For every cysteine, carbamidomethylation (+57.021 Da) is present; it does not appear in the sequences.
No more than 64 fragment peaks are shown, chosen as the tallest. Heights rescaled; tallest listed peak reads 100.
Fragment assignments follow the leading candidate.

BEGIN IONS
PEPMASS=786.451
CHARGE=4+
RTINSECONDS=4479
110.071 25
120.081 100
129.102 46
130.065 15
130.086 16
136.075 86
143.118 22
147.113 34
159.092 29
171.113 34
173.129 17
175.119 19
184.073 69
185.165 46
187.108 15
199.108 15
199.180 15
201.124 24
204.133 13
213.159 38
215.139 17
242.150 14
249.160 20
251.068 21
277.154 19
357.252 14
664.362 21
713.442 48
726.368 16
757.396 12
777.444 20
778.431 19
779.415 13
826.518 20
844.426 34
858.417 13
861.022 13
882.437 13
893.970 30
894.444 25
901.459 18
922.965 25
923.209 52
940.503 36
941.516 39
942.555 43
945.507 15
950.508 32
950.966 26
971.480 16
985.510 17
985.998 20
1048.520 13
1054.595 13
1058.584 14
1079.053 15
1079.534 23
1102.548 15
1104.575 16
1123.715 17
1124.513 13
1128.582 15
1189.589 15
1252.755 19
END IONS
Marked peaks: 120.081 = Imm-F, 129.102 = y1-H2O, 130.086 = y1-NH3, 136.075 = Imm-Y, 147.113 = y1, 185.165 = a2, 213.159 = b2, 357.252 = y3, 713.442 = y6, 826.518 = y7, 861.022 = y15++, 942.555 = y16++, 1054.595 = y18-H2O++, 1123.715 = y10, 1128.582 = b11-H2O, 1252.755 = y11
Leading candidate: LVLSGFLASEEIYINQLEALLLPMKPLK
Est. probability: 90%
Share of listed intensity explained: 35%
Cleavages seen: 9 of 27
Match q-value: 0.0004
Neutral mass: 3141.775 Da
Order not fixed by the main ion series: L1-V2, L3-I12, I14-L17, A19-L21, P23-K25, P26-L27

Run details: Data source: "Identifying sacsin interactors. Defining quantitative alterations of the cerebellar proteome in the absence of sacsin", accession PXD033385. The study covers Homo sapiens and Mus musculus. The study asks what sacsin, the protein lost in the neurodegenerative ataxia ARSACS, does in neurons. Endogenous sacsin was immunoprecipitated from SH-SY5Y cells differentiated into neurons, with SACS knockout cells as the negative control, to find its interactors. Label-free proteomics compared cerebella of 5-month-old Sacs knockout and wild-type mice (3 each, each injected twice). Recorded for this sample: strain: C57BL/6; material: cerebellum; genotype: Sacs knockout; extract: whole tissue lysate (8 M urea); method: Orbitrap Exploris 480. Proteins were digested with trypsin. Note that fragmentation was by HCD.